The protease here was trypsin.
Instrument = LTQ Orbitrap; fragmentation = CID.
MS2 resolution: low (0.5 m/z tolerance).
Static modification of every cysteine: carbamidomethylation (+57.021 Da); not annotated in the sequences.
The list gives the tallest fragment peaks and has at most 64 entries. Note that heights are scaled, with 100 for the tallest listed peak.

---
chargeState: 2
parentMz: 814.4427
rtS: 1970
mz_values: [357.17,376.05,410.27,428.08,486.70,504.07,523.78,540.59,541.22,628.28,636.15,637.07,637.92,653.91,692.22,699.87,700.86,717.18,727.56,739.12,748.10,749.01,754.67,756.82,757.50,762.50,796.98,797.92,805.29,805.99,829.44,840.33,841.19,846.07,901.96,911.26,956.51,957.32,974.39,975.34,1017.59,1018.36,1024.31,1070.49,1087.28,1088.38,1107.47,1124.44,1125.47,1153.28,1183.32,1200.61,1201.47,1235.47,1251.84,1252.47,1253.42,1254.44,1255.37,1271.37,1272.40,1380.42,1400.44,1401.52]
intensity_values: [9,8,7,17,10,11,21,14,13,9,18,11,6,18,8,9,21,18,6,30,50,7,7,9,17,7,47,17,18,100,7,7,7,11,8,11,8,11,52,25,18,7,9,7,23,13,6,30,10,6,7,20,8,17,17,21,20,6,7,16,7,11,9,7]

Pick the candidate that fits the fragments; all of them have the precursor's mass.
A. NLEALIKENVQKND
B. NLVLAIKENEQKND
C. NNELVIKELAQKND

A, i.e. NLEALIKENVQKND. The number of matched b and y ions is 21 for A, 9 for B and 9 for C.

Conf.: near certain, 99%
Peaks accounted for:
b3	357.17
y3	376.05
b4	428.08
y4	504.07
b5	541.22
b6-H2O or y11 2+	636.15
y12 2+	700.86
y6	717.18
b13 2+ or y13-H2O 2+	748.10
y13 2+	757.50
prec-H2O 2+	805.29
y7	846.07
b8	911.26
y8-NH3	957.32
y8	974.39
y8 M+1	975.34
y9-NH3	1070.49
y9	1087.28
y9 M+1	1088.38
b10-NH3	1107.47
b10	1124.44
b10 M+1	1125.47
y10-NH3	1183.32
y10	1200.61
y10 M+1	1201.47
b11-NH3	1235.47
b11	1252.47
b11 M+1	1253.42
y11	1271.37
y11 M+1	1272.40
b12	1380.42
y12	1400.44
y12 M+1	1401.52